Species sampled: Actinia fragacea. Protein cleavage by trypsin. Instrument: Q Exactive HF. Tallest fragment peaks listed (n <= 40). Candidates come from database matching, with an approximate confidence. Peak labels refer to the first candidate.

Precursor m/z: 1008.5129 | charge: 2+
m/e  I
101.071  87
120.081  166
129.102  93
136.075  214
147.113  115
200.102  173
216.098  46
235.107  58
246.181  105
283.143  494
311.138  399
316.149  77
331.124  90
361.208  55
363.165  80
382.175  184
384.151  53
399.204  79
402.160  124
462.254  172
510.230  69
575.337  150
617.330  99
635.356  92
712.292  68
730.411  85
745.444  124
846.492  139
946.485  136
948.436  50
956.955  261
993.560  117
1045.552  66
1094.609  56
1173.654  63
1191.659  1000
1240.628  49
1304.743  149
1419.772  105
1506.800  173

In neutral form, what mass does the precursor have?
Multiplying (m/z − 1.00728) by 2 gives a neutral mass of 2015.011 Da.

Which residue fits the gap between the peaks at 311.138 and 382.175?
A gap of 71.037 fits alanine (A), residue mass 71.037.

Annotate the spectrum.
147.113 → y1
246.181 → y2
361.208 → y3
462.254 → y4
575.337 → y5
745.444 → y7
846.492 → y8
993.560 → y9
1094.609 → y10
1191.659 → y11
1304.743 → y12
1419.772 → y13
1506.800 → y14
311.138 → b2
382.175 → b3
510.230 → b4
712.292 → b6
129.102 → y1-H2O
1173.654 → y11-H2O
283.143 → a2
200.102 → internal-AQ
216.098 → internal-QS
235.107 → internal-YA
316.149 → internal-SDL
331.124 → internal-QSD
363.165 → internal-YAQ
402.160 → internal-AQSD
617.330 → internal-PTFTGL
101.071 → imm. Q
120.081 → imm. F
136.075 → imm. Y

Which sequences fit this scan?
  FYAQSDLPTFTGLITDVK: strong

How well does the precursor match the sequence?
Taking 1008.5199 as the calculated m/z, the error equals -6.9 ppm.

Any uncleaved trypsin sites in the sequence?
It has none.